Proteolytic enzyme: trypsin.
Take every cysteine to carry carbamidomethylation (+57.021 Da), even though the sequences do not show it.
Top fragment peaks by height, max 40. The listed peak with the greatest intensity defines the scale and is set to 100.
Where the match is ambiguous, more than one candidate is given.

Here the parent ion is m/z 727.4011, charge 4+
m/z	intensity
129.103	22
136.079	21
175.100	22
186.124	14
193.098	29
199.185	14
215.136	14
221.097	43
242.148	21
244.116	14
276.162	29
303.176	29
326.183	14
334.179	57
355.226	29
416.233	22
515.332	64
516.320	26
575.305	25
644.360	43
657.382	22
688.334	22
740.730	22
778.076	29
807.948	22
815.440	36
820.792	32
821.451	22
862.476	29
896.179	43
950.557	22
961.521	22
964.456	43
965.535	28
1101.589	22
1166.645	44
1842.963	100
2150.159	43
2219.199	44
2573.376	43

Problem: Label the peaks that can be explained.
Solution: 303.18 (y2+ +QR), 515.33 (y4+ +VI), 644.36 (y5+ +E), 807.95 (y13++), 1842.96 (y15+ +PM), 2219.20 (y18+ +FTK), 1166.65 (y19++ +I), 778.08 (y19+++), 820.79 (y20+++ +Q), 2573.38 (y21+ +L), 896.18 (y22+++ +L), 950.56 (y23+++ +Y), 221.10 (b2+ +GY), 334.18 (b3+ +L), 575.31 (b5+ +LQ), 2150.16 (b18+), 1101.59 (y9-NH3+), 193.10 (a2+), 215.14 (internal-TL), 242.15 (internal-LQ)

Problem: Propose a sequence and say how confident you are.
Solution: GYLLQIFTKPMQDRPTLFLEVIQR (prob. 99%)

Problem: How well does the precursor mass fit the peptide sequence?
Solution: That is an error of -4.6 ppm, since the calculated m/z is 727.4045.

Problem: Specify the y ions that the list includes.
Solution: y2, y4, y5, y13, y15, y18, y19, y20, y21, y22 and y23.

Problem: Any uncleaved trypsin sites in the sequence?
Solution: No, none.